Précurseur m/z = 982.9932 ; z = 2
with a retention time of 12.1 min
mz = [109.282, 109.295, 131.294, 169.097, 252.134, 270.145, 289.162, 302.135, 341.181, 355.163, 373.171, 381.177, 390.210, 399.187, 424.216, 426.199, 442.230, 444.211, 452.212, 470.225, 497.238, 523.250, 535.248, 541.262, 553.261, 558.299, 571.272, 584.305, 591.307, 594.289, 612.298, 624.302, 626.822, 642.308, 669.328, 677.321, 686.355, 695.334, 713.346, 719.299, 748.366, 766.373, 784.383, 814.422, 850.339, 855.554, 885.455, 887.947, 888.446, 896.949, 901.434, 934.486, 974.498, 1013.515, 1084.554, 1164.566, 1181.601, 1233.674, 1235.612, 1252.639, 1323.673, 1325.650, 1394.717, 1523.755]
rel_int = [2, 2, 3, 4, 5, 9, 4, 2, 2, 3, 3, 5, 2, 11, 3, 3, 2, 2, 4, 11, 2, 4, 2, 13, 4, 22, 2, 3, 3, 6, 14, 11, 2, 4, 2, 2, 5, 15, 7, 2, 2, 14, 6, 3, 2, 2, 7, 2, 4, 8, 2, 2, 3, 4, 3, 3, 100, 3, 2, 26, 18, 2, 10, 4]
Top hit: TAPATEAAAPAQAQQPATGGR
Probability correct: 0.99
Alternative assignments: n/a
Elemental formula: C81H133N27O30 | Calculated monoisotopic mass: 1963.9712 Da | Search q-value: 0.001 | Protein match: Small ribosomal subunit protein uS5 (rpsE, A0A2N8I790) | Position in protein: 8-28 | Precursor neutral mass: 1963.972 Da | Peptide ends: one end was not made by the enzyme | Residues whose order the peaks leave open: T1-A2, P16-A17, G19-R21
Fragment annotation: [(1181.601, "y(12)"), (1252.639, "y(13)"), (558.299, "y(6)"), (1323.673, "y(14)"), (695.334, "b(8)-18"), (766.373, "b(9)-18"), (541.262, "int(PATEAA)"), (399.187, "int(PATE)"), (624.302, "b(7)-18"), (470.225, "int(PATEA)"), (1394.717, "y(15)"), (270.145, "b(3)"), (896.949, "y(19)^2"), (885.455, "y(9)"), (713.346, "b(8)"), (784.383, "b(9)"), (252.134, "b(3)-18"), (686.355, "y(7)"), (553.261, "b(6)-18"), (642.308, "b(7)"), (169.097, "int(AP)"), (289.162, "y(3)"), (1523.755, "y(16)"), (888.446, "y(19)-18^2 isotope"), (1013.515, "y(10)"), (1164.566, "y(12)-17"), (814.422, "y(8)"), (591.307, "y(12)^2"), (1084.554, "y(11)"), (424.216, "b(5)-18"), (373.171, "int(ATEA)"), (571.272, "b(6)"), (669.328, "y(7)-17"), (442.230, "b(5)"), (302.135, "int(ATE)"), (390.210, "y(4)"), (626.822, "y(13)^2"), (341.181, "b(4)"), (887.947, "y(19)-18^2"), (1235.612, "y(13)-17")]

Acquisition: organism=Akkermansia muciniphila ATCC BAA-835. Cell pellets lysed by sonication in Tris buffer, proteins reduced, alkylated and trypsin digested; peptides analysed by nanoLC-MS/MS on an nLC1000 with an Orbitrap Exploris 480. Recorded for this sample: strain: MucT (ATCC BAA-835); material: cells; medium: basal medium; treatment: vehicle control; time: 21 h. The digest was prepared with trypsin. MS/MS on Orbitrap Exploris 480, fragmentation by HCD.